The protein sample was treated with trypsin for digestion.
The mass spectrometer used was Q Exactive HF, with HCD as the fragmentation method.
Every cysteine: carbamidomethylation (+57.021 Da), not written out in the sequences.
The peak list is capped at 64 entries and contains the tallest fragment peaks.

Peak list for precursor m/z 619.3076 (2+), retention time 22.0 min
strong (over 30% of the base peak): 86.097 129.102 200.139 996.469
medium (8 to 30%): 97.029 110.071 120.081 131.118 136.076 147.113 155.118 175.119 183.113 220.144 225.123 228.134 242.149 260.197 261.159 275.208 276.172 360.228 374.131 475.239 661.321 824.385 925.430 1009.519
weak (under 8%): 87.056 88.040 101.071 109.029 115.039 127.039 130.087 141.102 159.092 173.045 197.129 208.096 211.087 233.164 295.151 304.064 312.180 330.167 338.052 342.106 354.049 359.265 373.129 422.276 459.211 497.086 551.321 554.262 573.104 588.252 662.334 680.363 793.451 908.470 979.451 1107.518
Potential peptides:
#1 LQATYWYHR, probability 99%
Theoretical neutral mass: 1236.6040 Da
Precursor mass error: -2.7 ppm
Bond coverage: 7 of 8
Order taken from the database: L1-Q2
Fragment matches:
ion	m/z
Imm-L/I	86.10
Imm-Q	101.07
Imm-H	110.07
Imm-Y	136.08
Imm-W	159.09
y1	175.12
b2-17	225.12
b2	242.15
y2-17	295.15
y2	312.18
y3	475.24
y4	661.32
y5	824.39
y6	925.43
y7-17	979.45
y7	996.47